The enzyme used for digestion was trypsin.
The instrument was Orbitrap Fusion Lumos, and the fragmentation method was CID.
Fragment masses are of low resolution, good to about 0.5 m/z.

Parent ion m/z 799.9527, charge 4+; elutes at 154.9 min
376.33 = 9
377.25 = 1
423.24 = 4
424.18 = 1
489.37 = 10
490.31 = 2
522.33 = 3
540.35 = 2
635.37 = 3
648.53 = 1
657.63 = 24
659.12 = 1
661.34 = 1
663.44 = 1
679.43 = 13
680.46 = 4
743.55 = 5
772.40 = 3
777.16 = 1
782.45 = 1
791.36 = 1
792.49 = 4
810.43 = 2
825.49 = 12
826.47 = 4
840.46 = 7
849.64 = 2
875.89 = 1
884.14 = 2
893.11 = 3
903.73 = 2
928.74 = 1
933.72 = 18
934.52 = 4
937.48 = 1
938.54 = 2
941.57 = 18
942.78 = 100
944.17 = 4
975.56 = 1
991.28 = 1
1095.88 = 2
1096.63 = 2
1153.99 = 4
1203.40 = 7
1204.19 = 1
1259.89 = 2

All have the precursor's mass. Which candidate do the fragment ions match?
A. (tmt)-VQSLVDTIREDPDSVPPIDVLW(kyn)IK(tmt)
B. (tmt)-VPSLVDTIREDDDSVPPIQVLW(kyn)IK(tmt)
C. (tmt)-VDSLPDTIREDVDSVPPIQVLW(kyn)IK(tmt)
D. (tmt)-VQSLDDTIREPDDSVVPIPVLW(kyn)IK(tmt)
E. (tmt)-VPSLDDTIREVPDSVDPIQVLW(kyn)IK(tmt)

Answer: A
Count of matched b and y ions: 14 for A, 10 for B, 8 for C, 9 for D and 7 for E.

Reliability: 0.90
Peak annotations: 376.33 is y1 | 489.37 is y2 | 679.43 is y3 | 792.49 is y4 | 657.63 is y9(2+) | 743.55 is b11(2+) | 849.64 is b13(2+) | 893.11 is b14(2+) | 942.78 is b15(2+) | 1203.40 is b20(2+) | 840.46 is b13-H2O(2+) | 933.72 is b15-H2O(2+) | 377.25 is y1 M+1 | 490.31 is y2 M+1 | 680.46 is y3 M+1